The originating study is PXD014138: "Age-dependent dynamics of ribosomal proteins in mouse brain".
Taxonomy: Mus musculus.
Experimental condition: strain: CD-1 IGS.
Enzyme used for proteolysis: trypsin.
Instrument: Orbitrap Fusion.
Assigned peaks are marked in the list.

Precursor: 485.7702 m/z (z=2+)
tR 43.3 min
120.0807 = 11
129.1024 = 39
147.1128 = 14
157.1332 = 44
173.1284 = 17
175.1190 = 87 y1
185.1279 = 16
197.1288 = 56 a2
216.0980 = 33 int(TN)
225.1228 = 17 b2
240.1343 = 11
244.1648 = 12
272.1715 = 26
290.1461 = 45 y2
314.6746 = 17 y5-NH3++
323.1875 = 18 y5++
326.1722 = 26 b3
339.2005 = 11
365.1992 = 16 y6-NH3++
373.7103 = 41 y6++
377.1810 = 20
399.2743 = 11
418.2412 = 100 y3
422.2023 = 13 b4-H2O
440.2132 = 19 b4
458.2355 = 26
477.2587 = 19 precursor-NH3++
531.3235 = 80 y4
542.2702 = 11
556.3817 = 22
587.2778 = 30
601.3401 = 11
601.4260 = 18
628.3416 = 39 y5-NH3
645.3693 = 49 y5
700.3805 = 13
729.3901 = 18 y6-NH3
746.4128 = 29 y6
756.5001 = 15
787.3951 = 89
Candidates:
  [-17.0265]-QLTNLKDR 0.99
Modifications: cyclisation to pyroglutamate on the N-terminus
Cleavages seen: 6 of 7
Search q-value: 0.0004
From protein: ERC protein 2 (Erc2, Q6PH08)
Taxon: Mus musculus
Precursor neutral mass: 969.526 Da
Residues the ladder does not order: Q1-L2